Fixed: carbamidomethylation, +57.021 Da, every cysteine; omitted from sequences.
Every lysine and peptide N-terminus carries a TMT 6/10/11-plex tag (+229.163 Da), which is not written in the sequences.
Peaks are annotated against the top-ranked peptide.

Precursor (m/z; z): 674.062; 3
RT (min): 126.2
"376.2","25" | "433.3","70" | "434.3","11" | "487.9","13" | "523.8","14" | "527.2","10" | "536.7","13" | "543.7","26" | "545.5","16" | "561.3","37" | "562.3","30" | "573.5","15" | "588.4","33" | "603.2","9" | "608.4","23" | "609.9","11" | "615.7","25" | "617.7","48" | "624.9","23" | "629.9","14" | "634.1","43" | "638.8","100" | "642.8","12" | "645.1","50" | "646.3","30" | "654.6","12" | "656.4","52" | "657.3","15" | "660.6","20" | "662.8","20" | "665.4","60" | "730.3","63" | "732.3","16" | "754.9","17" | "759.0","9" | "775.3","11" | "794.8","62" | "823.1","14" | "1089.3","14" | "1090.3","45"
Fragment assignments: y1 = 376.2 | y2 = 433.3 | y2 13C = 434.3 | y7^2 = 487.9 | b8^2 = 523.8 | y8^2 = 561.3 | b9^2 = 588.4 | y9^2 = 617.7 | b10^2 = 645.1 | b12^2 = 730.3 | y5 = 732.3 | y12^2 = 775.3 | b13^2 = 794.8 | b14^2 = 823.1
Likeliest peptide: GLASLDLFEIGLEGK (secure, 99%)
PTMs: only the fixed ones
Monoisotopic mass: 2019.1658 Da
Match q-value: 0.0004
From protein: Apolipoprotein B-100 (Apob, E9Q414)
Protein positions: 681-695
Observed mass: 2019.164 Da
Termini: one end was not made by the enzyme

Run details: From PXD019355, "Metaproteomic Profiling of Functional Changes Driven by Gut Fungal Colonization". Sampled organism(s): Mus musculus. Recorded for this sample: material: jejunal tissue. Enzyme: trypsin. Note that the data were acquired on Orbitrap Fusion Lumos with CID fragmentation. Fragment masses are of low resolution, good to about 0.5 m/z.